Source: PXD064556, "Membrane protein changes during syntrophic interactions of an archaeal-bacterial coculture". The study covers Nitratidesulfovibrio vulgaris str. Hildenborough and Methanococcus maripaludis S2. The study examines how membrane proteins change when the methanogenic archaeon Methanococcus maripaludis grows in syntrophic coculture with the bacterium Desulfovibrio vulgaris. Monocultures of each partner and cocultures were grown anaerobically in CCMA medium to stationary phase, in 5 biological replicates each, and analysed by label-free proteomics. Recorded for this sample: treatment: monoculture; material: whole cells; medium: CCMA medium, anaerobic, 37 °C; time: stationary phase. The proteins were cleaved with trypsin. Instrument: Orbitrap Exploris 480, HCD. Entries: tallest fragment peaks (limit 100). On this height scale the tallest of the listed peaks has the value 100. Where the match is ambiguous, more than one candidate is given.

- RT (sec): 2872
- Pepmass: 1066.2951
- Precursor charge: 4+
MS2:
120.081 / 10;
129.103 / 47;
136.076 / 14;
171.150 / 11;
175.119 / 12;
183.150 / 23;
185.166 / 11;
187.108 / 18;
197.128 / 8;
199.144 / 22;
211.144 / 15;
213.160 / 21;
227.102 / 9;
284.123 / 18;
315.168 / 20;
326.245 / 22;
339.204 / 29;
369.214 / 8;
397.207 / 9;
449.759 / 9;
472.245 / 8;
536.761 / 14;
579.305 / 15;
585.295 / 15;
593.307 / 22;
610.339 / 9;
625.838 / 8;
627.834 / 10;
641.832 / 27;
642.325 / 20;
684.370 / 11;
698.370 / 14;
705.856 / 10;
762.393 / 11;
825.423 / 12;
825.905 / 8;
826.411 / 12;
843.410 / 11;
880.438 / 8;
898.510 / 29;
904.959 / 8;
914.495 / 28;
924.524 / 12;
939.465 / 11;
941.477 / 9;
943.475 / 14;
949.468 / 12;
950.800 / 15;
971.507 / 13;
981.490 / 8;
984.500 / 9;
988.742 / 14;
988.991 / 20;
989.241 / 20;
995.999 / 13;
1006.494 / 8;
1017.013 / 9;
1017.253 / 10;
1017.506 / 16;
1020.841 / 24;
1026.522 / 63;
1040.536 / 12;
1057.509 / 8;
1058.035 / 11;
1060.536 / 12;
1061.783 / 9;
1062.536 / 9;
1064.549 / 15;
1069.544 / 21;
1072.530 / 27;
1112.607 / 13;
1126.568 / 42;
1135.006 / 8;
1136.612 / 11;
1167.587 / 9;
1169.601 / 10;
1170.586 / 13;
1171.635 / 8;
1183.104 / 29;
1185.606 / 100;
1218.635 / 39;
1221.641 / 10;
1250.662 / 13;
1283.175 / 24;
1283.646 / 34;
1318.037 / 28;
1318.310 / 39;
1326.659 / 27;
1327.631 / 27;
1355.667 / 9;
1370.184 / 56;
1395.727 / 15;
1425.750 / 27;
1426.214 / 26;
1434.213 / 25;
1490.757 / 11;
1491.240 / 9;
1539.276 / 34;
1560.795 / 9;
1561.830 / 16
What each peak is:
mz,ion
1185.61,b10
1026.52,y26³⁺
1370.18,y23²⁺
1126.57,y18²⁺
1218.64,y20²⁺
1539.28,y26²⁺
1183.10,y19²⁺
339.20,int. PIQ
1326.66,y22²⁺
1072.53,b9
641.83,b11²⁺
1434.21,y24²⁺
183.15,int. IP-CO
593.31,b10²⁺
1069.54,y17²⁺
213.16,int. IV
315.17,b8³⁺
187.11,a2
1395.73,b12
211.14,int. IP
943.48,b8
136.08,imm(Y)
698.37,b12²⁺
536.76,b9²⁺
996.00,y16²⁺
1250.66,y10
1060.54,y17-H2O²⁺
949.47,b17²⁺
175.12,y1
825.42,y13²⁺
924.52,y7
1136.61,y9
939.47,y15²⁺
185.17,int. IV-CO
1490.76,y25²⁺
762.39,b13²⁺
120.08,imm(F)
1167.59,b10-H2O
1061.78,prec-H2O⁴⁺
904.96,b16-H2O²⁺
472.25,b4
625.84,y10²⁺
Candidate sequences:
- DVKEEKDVEIPIQSSEAINFIVEHFDNPDLKMTYLR | secure
Explained intensity: 51%; Bonds covered: 19 of 35; Residues whose order the peaks leave open: D1-E4, E5-V8, S15-E16, V22-E23, H24-D26, P28-D29, L30-L35